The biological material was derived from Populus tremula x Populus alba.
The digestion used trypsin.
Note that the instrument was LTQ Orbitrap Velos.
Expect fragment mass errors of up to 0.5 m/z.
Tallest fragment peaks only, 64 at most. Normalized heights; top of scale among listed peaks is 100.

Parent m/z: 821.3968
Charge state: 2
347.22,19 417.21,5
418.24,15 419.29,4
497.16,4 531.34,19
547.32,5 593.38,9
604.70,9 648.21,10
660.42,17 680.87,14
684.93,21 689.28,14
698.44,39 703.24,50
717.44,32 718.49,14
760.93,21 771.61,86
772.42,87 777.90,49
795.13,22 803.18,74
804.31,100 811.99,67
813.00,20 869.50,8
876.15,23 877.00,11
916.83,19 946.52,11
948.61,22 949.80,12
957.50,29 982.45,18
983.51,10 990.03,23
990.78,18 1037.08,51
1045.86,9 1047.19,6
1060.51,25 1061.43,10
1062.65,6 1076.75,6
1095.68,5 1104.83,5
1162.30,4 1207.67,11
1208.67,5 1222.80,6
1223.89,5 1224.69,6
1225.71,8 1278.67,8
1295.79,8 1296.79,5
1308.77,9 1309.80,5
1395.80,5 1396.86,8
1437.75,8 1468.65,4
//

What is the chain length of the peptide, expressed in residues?
A total of 15 residues.

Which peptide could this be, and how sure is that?
1. VFSTFNQTGELAGDR | 99%

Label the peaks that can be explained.
811.99	precursor-H2O++
698.44	y13++
717.44	y7
1060.51	y10
531.34	y5
347.22	y3
982.45	b9
660.42	y6
418.24	y4
718.49	y7 isotope
1207.67	y11
946.52	y9
1061.43	y10 isotope
983.51	b9 isotope
1308.77	y12
1295.79	b12
1278.67	b12-NH3
1224.69	b11
1309.80	y12 isotope
1296.79	b12 isotope
1395.80	y13
1208.67	y11 isotope
417.21	b4-H2O
419.29	y4 isotope

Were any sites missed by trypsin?
None were missed.

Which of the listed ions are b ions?
b9, b11 and b12.

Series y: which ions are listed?
y3, y4, y5, y6, y7, y9, y10, y11, y12 and y13.

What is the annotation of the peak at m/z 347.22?
m/z 347.22 is due to y3, that is, the last 3 residues (GDR), charge 1+.